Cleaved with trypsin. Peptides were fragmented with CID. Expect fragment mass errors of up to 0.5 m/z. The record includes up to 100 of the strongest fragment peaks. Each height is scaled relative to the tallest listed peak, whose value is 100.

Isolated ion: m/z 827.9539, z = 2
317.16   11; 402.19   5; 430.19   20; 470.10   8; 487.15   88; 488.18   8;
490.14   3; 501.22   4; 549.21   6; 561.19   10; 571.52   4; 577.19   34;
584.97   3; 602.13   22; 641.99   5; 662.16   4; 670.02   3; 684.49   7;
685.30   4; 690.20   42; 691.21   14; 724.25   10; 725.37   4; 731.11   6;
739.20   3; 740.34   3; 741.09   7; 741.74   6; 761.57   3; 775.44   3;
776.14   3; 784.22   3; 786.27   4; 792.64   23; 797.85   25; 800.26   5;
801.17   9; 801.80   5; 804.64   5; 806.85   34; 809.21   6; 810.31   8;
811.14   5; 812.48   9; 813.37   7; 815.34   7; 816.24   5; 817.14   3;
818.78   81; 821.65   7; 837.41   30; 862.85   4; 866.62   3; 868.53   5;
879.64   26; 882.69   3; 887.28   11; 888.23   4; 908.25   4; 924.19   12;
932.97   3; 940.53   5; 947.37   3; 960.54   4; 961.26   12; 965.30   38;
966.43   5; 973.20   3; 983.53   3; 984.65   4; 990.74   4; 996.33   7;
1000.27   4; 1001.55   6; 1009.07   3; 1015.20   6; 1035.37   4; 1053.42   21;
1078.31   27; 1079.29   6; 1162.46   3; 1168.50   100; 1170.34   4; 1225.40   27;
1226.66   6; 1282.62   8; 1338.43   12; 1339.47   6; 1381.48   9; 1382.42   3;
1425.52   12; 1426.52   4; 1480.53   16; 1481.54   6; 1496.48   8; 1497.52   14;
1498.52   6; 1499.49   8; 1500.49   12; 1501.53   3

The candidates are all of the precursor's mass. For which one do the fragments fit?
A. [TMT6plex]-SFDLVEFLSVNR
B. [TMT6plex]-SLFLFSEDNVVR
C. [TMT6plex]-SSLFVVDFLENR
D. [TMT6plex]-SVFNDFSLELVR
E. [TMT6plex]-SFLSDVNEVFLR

Option B, [TMT6plex]-SLFLFSEDNVVR. Count of matched b and y ions: 4 for A, 20 for B, 5 for C, 7 for D and 6 for E.

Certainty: secure
Matched peaks:
  317.16 b1
  402.19 a2
  430.19 b2
  470.10 y4-NH3
  487.15 y4
  488.18 y4 isotope
  549.21 a3
  577.19 b3
  602.13 y5
  690.20 b4
  691.21 b4 isotope
  731.11 y6
  800.26 y7-H2O
  801.17 y7-NH3
  818.78 p-H2O 2+
  837.41 b5
  924.19 b6
  947.37 y8-H2O
  965.30 y8
  966.43 y8 isotope
  1035.37 b7-H2O
  1053.42 b7
  1078.31 y9
  1079.29 y9 isotope
  1168.50 b8
  1225.40 y10
  1282.62 b9
  1338.43 y11
  1339.47 y11 isotope
  1381.48 b10
  1382.42 b10 isotope
  1480.53 b11
  1481.54 b11 isotope